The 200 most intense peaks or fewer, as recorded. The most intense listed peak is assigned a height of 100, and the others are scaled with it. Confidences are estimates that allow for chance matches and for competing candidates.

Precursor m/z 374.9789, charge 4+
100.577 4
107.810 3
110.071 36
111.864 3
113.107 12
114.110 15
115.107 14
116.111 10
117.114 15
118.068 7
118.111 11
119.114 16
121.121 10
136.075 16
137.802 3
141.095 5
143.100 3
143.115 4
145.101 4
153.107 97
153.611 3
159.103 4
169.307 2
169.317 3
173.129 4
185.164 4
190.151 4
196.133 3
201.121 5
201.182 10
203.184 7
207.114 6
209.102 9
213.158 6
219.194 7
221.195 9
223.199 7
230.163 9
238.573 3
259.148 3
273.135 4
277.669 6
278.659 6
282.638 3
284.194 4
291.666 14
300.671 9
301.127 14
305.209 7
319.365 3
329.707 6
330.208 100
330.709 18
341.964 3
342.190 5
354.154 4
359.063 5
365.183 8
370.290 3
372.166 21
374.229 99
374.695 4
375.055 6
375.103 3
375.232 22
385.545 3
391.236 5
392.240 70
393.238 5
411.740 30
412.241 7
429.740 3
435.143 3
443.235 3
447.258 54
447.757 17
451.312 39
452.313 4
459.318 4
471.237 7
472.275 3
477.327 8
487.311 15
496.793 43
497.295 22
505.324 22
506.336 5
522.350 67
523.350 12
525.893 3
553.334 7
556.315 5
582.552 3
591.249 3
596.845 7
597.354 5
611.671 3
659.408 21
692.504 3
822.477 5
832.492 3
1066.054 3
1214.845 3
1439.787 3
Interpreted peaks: 110.07 imm H | 113.11 reporter | 114.11 reporter | 115.11 reporter | 116.11 reporter | 117.11 reporter | 118.11 reporter | 119.11 reporter | 121.12 reporter | 136.08 imm Y | 185.16 int IV-CO | 209.10 int HA | 213.16 int IV | 273.14 int YH-CO | 284.19 int IVA | 301.13 int YH | 305.21 whole tag | 330.21 y3(2+) | 330.71 y3(2+) M+1 | 372.17 int AYH | 392.24 b1 | 393.24 b1 M+1 | 411.74 y4(2+) | 412.24 y4(2+) M+1 | 447.26 y5(2+) | 447.76 y5(2+) M+1 | 451.31 y1 | 452.31 y1 M+1 | 471.24 int VAYH | 477.33 a2 | 487.31 b2-H2O | 496.79 y6(2+) | 497.30 y6(2+) M+1 | 505.32 b2 | 522.35 y2 | 523.35 y2 M+1 | 553.33 y7(2+) | 659.41 y3 | 822.48 y4
Leading candidate: (itraq8)-SIVAYHAK(itraq8)
How sure: 99%
Precursor mass error: -7.2 ppm; Matched intensity: 61%; Precursor neutral mass: 1495.886 Da; Residues the ladder does not order: none

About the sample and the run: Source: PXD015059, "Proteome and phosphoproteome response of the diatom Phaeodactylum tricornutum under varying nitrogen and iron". Taxon: Phaeodactylum tricornutum. Recorded for this sample: material: cells; fraction: fraction 2. What were the spectra measured on? LTQ Orbitrap Velos.